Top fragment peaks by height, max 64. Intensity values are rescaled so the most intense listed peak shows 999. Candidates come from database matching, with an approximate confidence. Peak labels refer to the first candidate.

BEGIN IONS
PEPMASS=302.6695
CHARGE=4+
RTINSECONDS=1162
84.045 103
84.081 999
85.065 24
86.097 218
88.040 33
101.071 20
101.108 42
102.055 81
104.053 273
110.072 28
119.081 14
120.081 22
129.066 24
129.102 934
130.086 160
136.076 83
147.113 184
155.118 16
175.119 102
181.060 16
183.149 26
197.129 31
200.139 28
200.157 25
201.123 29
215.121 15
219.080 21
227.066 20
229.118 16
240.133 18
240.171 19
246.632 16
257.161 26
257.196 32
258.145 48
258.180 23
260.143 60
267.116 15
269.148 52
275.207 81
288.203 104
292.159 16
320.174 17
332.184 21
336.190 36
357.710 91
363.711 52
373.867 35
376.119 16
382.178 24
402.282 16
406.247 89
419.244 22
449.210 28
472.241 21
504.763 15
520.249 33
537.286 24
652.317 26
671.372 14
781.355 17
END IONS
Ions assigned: y1 +K = 147.113 | y2 +K = 275.207 | y3 +M = 406.247 | y4 +M = 537.286 | y4++ = 269.148 | y5 +D = 652.317 | y6 +E = 781.355 | y8++ +KV = 504.763 | b2 +AK = 200.139 | b6 = 671.372 | b6++ = 336.190 | y1-H2O = 129.102 | y1-NH3 = 130.086 | y2-H2O = 257.196 | y2-NH3 = 258.180 | y6-H2O++ = 382.178 | int EDM = 376.119 | int KVED = 472.241 | imm E-H2O = 84.045 | imm K-NH3 = 84.081 | imm D = 88.040 | imm K = 101.108 | imm E = 102.055 | imm M = 104.053
Call: AKKVEDMMKK (secure)
Theoretical neutral mass: 1206.6465 Da; Error: +2.0 ppm; Share of listed intensity explained: 70%; Cleavages seen: 7 of 9; Species: Homo sapiens; Observed mass: 1206.649 Da; Stretches of unproven order: A1-K2, K3-V4

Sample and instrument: The sample was prepared from Homo sapiens. Sample conditions: material: cultured cells; fraction: HILIC fraction 14. The digestion used trypsin. Fragmentation method: HCD.